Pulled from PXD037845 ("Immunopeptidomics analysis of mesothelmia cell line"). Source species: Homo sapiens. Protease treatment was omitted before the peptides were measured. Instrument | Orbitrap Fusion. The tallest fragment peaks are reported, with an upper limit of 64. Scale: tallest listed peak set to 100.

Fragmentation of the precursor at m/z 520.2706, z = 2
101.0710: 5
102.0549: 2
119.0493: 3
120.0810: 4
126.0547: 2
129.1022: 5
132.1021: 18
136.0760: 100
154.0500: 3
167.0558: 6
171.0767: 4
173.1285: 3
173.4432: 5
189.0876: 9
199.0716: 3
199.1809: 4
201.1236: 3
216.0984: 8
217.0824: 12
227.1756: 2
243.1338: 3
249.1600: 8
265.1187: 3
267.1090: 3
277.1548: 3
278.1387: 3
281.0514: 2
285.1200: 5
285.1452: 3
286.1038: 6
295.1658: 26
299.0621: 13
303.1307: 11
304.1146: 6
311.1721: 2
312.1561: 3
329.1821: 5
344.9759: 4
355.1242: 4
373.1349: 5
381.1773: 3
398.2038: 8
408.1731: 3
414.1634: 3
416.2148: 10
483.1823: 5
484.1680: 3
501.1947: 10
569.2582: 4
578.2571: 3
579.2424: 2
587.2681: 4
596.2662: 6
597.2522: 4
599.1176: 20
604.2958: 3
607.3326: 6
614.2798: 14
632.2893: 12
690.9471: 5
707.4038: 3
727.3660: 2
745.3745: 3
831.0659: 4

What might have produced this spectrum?
SESSQLLYL, probability 99%

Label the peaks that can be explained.
immonium Q = 101.0710, immonium E = 102.0549, y1+ = 132.1021, immonium Y = 136.0760, a2+ = 189.0876, b2-H2O+ = 199.0716, int. LL-CO = 199.1809, int. SQ = 216.0984, b2+ = 217.0824, int. LL = 227.1756, y2-H2O+ = 277.1548, int. SSQ-H2O = 285.1200, b3-H2O+ = 286.1038, y2+ = 295.1658, int. SSQ = 303.1307, b3+ = 304.1146, int. SQL-H2O = 311.1721, int. SQL = 329.1821, b4-H2O+ = 373.1349, int. SSQL = 416.2148, b5-H2O+ = 501.1947, a6+ = 604.2958, b6-H2O+ = 614.2798, b6+ = 632.2893, b7-H2O+ = 727.3660, b7+ = 745.3745

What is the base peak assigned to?
The peak at m/z 136.0760 belongs to immonium Y, i.e. the immonium ion of tyrosine.

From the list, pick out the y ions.
y1 and y2.

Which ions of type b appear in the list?
b2, b3, b6 and b7.

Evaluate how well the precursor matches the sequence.
Since the calculated m/z is 520.2689, the error works out to +3.2 ppm.